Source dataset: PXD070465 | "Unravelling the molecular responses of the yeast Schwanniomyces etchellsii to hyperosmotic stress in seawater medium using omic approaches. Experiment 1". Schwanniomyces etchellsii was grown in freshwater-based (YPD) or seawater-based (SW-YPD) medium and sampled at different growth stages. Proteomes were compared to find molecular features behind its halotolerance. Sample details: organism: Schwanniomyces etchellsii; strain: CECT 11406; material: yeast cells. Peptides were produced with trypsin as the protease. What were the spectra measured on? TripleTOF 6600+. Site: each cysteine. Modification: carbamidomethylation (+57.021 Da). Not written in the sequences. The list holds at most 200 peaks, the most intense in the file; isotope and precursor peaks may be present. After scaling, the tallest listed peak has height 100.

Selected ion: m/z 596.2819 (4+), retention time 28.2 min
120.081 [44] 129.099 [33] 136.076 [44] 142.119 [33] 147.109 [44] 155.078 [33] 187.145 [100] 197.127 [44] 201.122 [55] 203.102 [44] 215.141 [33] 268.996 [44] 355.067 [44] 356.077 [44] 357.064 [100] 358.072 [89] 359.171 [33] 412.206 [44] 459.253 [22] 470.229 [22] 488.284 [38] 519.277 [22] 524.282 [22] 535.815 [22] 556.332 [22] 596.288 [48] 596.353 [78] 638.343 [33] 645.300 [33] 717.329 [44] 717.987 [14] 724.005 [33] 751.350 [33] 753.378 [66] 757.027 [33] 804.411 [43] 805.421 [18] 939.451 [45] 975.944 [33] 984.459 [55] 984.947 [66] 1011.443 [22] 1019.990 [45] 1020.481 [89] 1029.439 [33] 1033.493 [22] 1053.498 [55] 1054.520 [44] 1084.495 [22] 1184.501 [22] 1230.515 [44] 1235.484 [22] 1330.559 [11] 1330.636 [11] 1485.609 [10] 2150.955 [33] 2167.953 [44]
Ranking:
1. LTEAGFDRFYENWDEFSKK (highly likely, 90%)
Mods: none | Elemental formula: C110H152N26O34 | Calculated mass: 2381.0964 Da | Mass error: +0.9 ppm | Explained intensity: 34% | Backbone bonds with an ion: 6 of 18 | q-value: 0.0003 | Measured neutral mass: 2381.098 Da | Order taken from the database: L1-T2, E3-A4, G5-E11, E15-K19
Annotated peaks: 120.081: immonium F, 136.076: immonium Y, 187.145: a2, 197.127: b2-H2O, 215.141: b2, 470.229: y7 2+, 638.343: y5, 753.378: y6, 939.451: y7, 975.944: y15-NH3 2+, 984.459: y15 2+, 1011.443: y16-NH3 2+, 1020.481: b9-NH3, 1053.498: y8, 1084.495: y17 2+, 2150.955: y17-NH3, 2167.953: y17